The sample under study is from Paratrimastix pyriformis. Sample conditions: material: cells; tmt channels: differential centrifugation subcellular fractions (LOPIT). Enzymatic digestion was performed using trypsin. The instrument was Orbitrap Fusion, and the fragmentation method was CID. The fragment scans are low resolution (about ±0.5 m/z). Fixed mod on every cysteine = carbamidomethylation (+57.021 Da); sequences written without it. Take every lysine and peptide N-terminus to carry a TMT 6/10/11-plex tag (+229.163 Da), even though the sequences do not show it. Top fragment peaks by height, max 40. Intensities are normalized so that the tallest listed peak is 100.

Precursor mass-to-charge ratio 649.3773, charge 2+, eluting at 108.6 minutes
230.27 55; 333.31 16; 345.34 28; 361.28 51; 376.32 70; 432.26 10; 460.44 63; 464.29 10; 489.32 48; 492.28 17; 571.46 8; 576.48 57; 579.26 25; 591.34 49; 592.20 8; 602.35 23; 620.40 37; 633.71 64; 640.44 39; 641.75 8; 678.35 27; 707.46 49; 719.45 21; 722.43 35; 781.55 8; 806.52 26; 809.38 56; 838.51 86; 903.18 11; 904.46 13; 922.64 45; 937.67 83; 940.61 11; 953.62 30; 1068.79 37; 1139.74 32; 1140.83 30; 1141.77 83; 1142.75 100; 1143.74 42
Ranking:
#1 MVMMSLK (0.99)
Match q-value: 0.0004
Protein: valine--tRNA ligase (PAPYR_5117, A0ABQ8UM49)
Location: 583-589
Organism: Paratrimastix pyriformis
Precursor neutral mass: 1296.740 Da
Stretches of unproven order: none
Labelled peaks: 838.51 = y5+, 937.67 = y6+, 376.32 = y1+, 460.44 = b2+, 576.48 = y3+, 809.38 = b5+, 361.28 = b1+, 591.34 = b3+, 707.46 = y4+, 489.32 = y2+, 922.64 = b6+, 640.44 = precursor-H2O++, 722.43 = b4+, 345.34 = y4-H2O++, 333.31 = a1+, 904.46 = b6-H2O+, 432.26 = a2+, 781.55 = a5+, 592.20 = b3+ isotope